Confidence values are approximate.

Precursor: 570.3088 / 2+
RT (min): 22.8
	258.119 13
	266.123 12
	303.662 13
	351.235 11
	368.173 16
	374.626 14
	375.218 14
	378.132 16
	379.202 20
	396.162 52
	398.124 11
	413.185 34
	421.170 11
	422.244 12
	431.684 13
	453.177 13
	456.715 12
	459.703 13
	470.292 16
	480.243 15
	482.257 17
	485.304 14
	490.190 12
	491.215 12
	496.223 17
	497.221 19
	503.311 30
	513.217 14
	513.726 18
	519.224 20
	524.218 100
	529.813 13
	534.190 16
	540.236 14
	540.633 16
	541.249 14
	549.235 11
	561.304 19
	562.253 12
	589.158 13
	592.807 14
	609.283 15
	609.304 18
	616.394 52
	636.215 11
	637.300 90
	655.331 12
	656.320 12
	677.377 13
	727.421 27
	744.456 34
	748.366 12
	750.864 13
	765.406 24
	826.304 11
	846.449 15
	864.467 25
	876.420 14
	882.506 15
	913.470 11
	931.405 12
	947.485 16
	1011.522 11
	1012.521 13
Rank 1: [Gln->pyro-Glu]-QFHQIKVEK
Probability correct: 0.99
Modifications: cyclisation to pyroglutamate on the N-terminus; Elemental formula: C53H82N14O14; Calculated mass: 1138.6135 Da; Mass error: -9.2 ppm; Matched intensity: 52%; Measured neutral mass: 1138.603 Da; Order not shown by the fragments: Q1-H3, E8-K9
Matched peaks:
internal HQ 266.123
a3 368.173
y3 375.218
internal HQI 379.202
b3 396.162
internal FHQ 413.185
internal IKVE 470.292
y4-H2O 485.304
a4 496.223
y4 503.311
b4 524.218
precursor-H2O++ 561.304
a5 609.304
y5 616.394
b5 637.300
y6-NH3 727.421
y6 744.456
b6-NH3 748.366
b6 765.406
b7-H2O 846.449
b7 864.467

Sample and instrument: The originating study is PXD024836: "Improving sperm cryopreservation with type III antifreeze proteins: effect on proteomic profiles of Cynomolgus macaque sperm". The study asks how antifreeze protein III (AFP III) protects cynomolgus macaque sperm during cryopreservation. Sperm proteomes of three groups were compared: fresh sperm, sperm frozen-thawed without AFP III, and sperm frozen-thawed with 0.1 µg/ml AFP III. Experimental condition: organism: Macaca fascicularis; material: sperm. Protease: trypsin. Instrument = timsTOF Pro.